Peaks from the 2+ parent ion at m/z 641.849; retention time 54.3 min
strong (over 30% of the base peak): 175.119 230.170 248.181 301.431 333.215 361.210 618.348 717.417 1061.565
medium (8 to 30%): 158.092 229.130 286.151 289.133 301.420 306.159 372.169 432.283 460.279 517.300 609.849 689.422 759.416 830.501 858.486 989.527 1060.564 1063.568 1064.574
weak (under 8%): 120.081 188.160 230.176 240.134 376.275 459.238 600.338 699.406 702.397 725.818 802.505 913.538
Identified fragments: {"y1": 175.119, "y2": 306.159, "b1": 361.210, "b2": 460.279, "b3": 517.300, "b4": 618.348, "b5": 717.417, "b6": 830.501, "y1-17": 158.092, "y2-17": 289.133, "y6-64": 702.397, "y7-64": 759.416, "y8-64": 858.486, "b4-18": 600.338, "b5-18": 699.406, "b7-64": 913.538, "a1": 333.215, "a2": 432.283, "a5": 689.422, "a6": 802.505, "p-64^2": 609.849, "tag ion": 230.170}
Putative peptide: [TMT6plex]-MVGTVIM[Oxidation]MR, probability 0.98
Molecular formula: C51[13C]4H100N13[15N]O14S3
Theoretical neutral mass: 1281.6810 Da
Intensity explained: 65%
Cleavages seen: 8 of 8
Protein: Hippocalcin-like protein 4 (Hpcal4, Q8BGZ1)
Residues: 131-139
Measured neutral mass: 1281.683 Da

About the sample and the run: Source species: Mus musculus. The sample: run type: fraction series; material: hippocampus; time: 12 months of age; extract: RIPA-insoluble fraction (8 M urea, 2% SDS); tmt mix: wild type and N40K transgenic; fraction: 32. The proteins had been digested by trypsin. Setup: Q Exactive HF, HCD.